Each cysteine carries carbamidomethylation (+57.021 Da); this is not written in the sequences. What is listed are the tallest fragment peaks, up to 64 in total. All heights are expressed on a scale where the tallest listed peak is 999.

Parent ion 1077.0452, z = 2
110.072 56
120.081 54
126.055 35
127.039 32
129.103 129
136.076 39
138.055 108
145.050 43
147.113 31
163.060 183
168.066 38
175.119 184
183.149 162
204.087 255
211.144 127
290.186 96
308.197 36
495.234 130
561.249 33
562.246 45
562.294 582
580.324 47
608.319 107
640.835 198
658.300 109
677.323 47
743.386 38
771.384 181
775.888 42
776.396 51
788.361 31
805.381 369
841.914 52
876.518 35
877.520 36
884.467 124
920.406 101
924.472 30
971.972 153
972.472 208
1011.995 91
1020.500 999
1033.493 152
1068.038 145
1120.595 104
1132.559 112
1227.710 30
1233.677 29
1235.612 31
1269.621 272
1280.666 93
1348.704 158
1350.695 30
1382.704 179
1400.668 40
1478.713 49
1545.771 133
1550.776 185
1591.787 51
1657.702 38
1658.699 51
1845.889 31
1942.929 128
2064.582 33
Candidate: IPPYHYIHVLDQN(deam)SNVSR (0.99)
Modifications: deamidation on N13
Intensity explained: 74%
Protein: Major vault protein (MVP, Q14764)
Protein positions: 10-27
Precursor neutral mass: 2152.076 Da
Peak assignments: Imm-H (110.07); Imm-Y (136.08); y1 (175.12); a2 (183.15); b2 (211.14); b3-H2O (290.19); b3 (308.20); internal PPYH (495.23); internal PYHY (561.25); y5 (562.29); a5 (580.32); b5 (608.32); internal PPYHY (658.30); y6 (677.32); a6 (743.39); b6 (771.38); y7-NH3 (788.36); y7 (805.38); y14++ (841.91); b7 (884.47); y8 (920.41); y16++ (971.97); y16++ isotope (972.47); y17-NH3++ (1012.00); y17++ (1020.50); y9 (1033.49); precursor-H2O++ (1068.04); b9 (1120.60); y10 (1132.56); b10 (1233.68); y11 (1269.62); b11 (1348.70); y12 (1382.70); y13 (1545.77); b13 (1591.79); y15 (1845.89); y16 (1942.93)

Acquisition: Sampled organism(s): Homo sapiens. The sample: material: kidney tissue; method: LC-MS/MS, Q Exactive HF. Enzyme: trypsin. Frag. method: HCD.